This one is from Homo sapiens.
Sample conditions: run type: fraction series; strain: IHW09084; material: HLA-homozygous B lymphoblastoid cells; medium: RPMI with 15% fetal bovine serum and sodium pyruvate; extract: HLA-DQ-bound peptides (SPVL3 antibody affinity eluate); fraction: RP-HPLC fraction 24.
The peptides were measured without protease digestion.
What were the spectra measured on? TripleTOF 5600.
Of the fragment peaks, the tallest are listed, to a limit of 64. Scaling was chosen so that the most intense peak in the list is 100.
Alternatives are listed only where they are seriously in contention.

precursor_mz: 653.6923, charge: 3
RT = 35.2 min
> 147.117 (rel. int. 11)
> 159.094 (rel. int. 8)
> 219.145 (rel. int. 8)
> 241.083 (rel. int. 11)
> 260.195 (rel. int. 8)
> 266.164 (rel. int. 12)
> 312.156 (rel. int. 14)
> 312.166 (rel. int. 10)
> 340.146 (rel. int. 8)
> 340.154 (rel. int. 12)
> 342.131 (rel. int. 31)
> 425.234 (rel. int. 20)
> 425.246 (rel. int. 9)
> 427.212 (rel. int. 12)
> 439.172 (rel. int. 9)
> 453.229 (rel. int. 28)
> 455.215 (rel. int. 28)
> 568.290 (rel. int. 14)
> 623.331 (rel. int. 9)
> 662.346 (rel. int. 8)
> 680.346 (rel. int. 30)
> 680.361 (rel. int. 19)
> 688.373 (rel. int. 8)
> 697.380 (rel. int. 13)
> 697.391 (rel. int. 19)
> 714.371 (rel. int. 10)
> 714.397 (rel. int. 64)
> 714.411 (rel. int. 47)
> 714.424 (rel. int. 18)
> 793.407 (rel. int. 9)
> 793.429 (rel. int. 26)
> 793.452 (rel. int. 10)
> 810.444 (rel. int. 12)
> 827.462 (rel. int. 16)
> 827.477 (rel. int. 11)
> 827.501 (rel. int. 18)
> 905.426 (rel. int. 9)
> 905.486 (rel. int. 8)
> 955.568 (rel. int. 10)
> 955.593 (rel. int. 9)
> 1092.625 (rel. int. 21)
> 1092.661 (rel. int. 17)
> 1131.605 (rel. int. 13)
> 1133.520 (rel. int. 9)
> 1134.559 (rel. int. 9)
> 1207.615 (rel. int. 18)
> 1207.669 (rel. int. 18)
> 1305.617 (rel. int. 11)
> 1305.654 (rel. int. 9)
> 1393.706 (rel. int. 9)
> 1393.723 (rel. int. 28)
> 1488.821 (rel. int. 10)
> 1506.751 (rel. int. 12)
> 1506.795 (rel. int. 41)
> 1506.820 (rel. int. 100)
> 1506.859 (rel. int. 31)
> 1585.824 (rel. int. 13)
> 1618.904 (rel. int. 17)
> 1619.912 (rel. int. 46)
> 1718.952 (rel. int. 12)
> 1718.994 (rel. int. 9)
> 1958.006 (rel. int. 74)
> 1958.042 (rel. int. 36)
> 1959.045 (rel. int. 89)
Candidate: [-17.0265]-QEVILWDHKIPEDILK
ID confidence: 99%
Elemental formula: C92H143N21O26
Theoretical neutral mass: 1958.0513 Da
Mass error: +1.9 ppm
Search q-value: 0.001
Species: Homo sapiens
Precursor neutral mass: 1958.055 Da
Order not fixed by the main ion series: Q1-E2, P11-I14, L15-K16
Labelled peaks: y2 (260.20) | y6 (714.40) | y7 (827.48) | y8 (955.59) | y9 (1092.63) | y10 (1207.67) | y11 (1393.72) | y11^2 (697.38) | y12 (1506.82) | y13 (1619.91) | y13^2 (810.44) | y14 (1718.99) | b2 (241.08) | b3 (340.15) | b4 (453.23) | b10^2 (623.33) | y11-H2O^2 (688.37) | y12-H2O (1488.82) | a3 (312.16) | a4 (425.23) | p (1959.05) | internal WDH (439.17) | internal PEDIL (568.29) | W immonium (159.09)